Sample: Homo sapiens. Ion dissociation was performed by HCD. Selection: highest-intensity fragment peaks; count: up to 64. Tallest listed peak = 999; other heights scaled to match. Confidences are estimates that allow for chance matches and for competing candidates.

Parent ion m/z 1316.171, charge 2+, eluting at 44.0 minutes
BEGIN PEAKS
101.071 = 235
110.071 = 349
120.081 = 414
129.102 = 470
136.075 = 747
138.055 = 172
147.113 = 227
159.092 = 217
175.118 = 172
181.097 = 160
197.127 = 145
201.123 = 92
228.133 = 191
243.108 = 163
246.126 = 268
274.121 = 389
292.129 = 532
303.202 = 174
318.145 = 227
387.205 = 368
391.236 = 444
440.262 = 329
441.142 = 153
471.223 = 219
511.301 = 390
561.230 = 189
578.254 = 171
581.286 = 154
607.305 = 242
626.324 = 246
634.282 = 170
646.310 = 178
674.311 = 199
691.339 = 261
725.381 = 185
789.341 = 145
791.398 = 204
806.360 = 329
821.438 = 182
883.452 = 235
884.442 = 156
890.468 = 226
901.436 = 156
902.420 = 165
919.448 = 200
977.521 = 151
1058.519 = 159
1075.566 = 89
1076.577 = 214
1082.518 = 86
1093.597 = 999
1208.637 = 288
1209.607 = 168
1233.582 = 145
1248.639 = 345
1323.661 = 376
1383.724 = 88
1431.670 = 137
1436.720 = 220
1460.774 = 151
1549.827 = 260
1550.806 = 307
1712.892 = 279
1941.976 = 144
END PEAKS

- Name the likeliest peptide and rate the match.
  1. ATYQNLDIYLLDDPLSAVDAHVGK (confidence 99%)

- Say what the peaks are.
  y1 = 147.11, y3 = 303.20, y4 = 440.26, y5 = 511.30, y6 = 626.32, y7 = 725.38, y9 = 883.45, y11 = 1093.60, y12 = 1208.64, y13 = 1323.66, y14 = 1436.72, y15 = 1549.83, y16 = 1712.89, b5 = 578.25, b6 = 691.34, b7 = 806.36, b8 = 919.45, b9 = 1082.52, y1-H2O = 129.10, y11-NH3 = 1076.58, y20-H2O^2 = 1075.57, b3-H2O = 318.15, b5-NH3 = 561.23, b6-NH3 = 674.31, b7-NH3 = 789.34, b8-H2O = 901.44, b8-NH3 = 902.42, LS internal = 201.12, NL internal = 228.13, QN internal = 243.11, YQ internal = 292.13, Imm-Q = 101.07, Imm-H = 110.07, Imm-Y = 136.08

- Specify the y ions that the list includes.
  y1, y3, y4, y5, y6, y7, y9, y11, y12, y13, y14, y15 and y16.

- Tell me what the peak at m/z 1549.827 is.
  The peak at m/z 1549.827 is assigned to y15, which represents the last 15 residues (LLDDPLSAVDAHVGK), charge 1+.